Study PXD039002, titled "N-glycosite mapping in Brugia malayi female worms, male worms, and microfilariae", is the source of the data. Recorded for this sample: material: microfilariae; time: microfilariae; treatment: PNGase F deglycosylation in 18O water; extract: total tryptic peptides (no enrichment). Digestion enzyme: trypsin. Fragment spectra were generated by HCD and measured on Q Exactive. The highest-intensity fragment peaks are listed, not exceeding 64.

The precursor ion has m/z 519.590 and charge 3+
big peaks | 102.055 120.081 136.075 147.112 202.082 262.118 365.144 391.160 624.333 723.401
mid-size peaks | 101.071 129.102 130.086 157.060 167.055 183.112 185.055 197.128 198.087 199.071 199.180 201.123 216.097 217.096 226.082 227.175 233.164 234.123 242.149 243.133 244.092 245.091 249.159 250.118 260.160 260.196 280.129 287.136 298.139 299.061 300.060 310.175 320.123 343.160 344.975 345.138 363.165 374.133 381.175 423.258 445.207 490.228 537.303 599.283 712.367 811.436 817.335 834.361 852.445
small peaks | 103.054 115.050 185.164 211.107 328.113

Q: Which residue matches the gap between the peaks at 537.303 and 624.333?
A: Subtraction gives 87.030, which matches the residue mass of serine (S) (87.032).

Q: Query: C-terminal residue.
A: K (lysine).

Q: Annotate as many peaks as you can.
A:
* 147.112 = y1
* 260.196 = y2
* 423.258 = y3
* 537.303 = y4
* 624.333 = y5
* 723.401 = y6
* 852.445 = y7
* 262.118 = b2
* 391.160 = b3
* 490.228 = b4
* 834.361 = b7
* 129.102 = y1-H2O
* 130.086 = y1-NH3
* 245.091 = b2-NH3
* 374.133 = b3-NH3
* 817.335 = b7-NH3
* 234.123 = a2
* 363.165 = a3
* 183.112 = VT-H2O internal
* 198.087 = TN-H2O internal
* 201.123 = VT internal
* 202.082 = SN internal
* 216.097 = TN internal
* 226.082 = NE-H2O internal
* 244.092 = NE internal
* 343.160 = NEV internal
* 345.138 = TNE internal
* 365.144 = SNY internal
* 102.055 = imm(E)
* 120.081 = imm(F)
* 136.075 = imm(Y)

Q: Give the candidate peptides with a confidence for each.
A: FNEVTNEVSNYIK
Conf.: secure

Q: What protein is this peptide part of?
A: Elongation factor 1-alpha (Bm5195, A0A1I9G191), residues 167 to 179; number of other genes with the same peptide: 1.